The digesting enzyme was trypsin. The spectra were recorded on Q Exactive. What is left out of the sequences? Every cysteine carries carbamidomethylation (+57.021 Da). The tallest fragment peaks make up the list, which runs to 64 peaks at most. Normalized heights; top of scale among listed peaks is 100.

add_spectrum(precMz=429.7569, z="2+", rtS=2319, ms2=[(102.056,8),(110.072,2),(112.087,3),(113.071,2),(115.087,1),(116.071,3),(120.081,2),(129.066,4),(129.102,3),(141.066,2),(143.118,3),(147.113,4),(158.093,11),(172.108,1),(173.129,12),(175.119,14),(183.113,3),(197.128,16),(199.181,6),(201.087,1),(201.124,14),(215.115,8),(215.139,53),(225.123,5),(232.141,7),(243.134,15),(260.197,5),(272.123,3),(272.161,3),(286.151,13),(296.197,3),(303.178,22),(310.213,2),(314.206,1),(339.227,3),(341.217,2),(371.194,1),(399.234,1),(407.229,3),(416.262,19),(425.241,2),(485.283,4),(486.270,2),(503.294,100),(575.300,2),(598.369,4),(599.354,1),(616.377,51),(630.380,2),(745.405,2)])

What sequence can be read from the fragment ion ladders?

The precursor ion (m/z 429.7569, charge 2+) has a neutral mass of 857.499 Da.

In the y series, reading runs from the C-terminus and begins at water plus a proton (19.018):
y1 175.119: +156.101 = R
y2 232.141: +57.022 = G
y3 303.178: +71.037 = A
y4 416.262: +113.084 = L/I
y5 503.294: +87.032 = S
y6 616.377: +113.083 = L/I
End of the y ladder to MH+: 242.13 = a gap that may be E + L/I, or K + N (this step gives no order)

These steps get as far as [gap 242.13]LSLAGR, leaving the gaps open. L stands for leucine or isoleucine, which have the same mass.

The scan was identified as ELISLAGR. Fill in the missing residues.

The gap of 242.13 is EL, calculated 242.127.
Peptide mass: 857.497 Da (calculated).

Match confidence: 0.99
Marked peaks: 175.119 is y1 | 232.141 is y2 | 303.178 is y3 | 416.262 is y4 | 503.294 is y5 | 616.377 is y6 | 243.134 is b2 | 158.093 is y1-NH3 | 215.115 is y2-NH3 | 286.151 is y3-NH3 | 399.234 is y4-NH3 | 485.283 is y5-H2O | 486.270 is y5-NH3 | 598.369 is y6-H2O | 599.354 is y6-NH3 | 225.123 is b2-H2O | 425.241 is b4-H2O | 102.056 is a1 | 215.139 is a2 | 129.066 is int. AG | 173.129 is int. IS-CO | 183.113 is int. IS-H2O | 201.124 is int. IS | 272.161 is int. SLA | 296.197 is int. LIS-H2O | 314.206 is int. LIS | 112.087 is Imm-R-NH3